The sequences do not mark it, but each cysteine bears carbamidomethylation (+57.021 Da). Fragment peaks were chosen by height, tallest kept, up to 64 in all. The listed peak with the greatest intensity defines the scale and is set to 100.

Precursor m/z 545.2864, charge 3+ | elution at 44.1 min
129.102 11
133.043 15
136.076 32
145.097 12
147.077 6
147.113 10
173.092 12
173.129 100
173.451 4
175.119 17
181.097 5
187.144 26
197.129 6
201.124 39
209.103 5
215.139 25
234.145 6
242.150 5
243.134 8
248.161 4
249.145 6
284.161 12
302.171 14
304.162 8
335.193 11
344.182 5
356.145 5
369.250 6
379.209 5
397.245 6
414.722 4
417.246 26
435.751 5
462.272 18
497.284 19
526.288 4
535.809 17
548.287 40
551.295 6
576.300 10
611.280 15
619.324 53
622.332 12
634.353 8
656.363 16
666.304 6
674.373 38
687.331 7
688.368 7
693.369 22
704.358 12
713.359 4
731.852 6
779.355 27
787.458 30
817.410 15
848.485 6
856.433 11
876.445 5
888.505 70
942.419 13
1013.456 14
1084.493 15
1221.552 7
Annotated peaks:
m/z 147.113: y1+ +K
m/z 234.145: y2+ +S
m/z 576.300: y5+ +DQV
m/z 704.358: y6+ +Q
m/z 462.272: b4+
m/z 688.368: b6+ +PE
m/z 817.410: b7+ +E
m/z 129.102: y1-H2O+
m/z 687.331: y6-NH3+
m/z 136.076: immonium Y
ID: KGYIPEELQDQVSK
Estimated probability: 90%
Alternative assignments: none
Mods: none
Theoretical neutral mass: 1632.8359 Da
Precursor error: +0.9 ppm
Bond coverage: 7 of 13
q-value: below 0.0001
Neutral mass: 1632.837 Da
Probably mixed in: SLTLEPLSTK, 2+, precursor 544.81. Ions: b2+ 201.124, y2+ 248.161, b3+ 302.171, y3+ 335.193, y6+ 674.373, y7+ 787.458, y8+ 888.505

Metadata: The study covers Sulfurospirillum multivorans and Sulfurospirillum cavolei NBRC 109482. Cells lysed by bead mill; crude extract run briefly into SDS gel, band excised, reduced, alkylated, trypsin digested, ZipTip desalted; nano-LC C18 90 min gradient, Orbitrap Fusion DDA with HCD. Sample details: material: cells; extract: crude extract, short SDS gel cleanup. Digestion protease: trypsin. How were the spectra acquired? On Orbitrap Fusion, using HCD.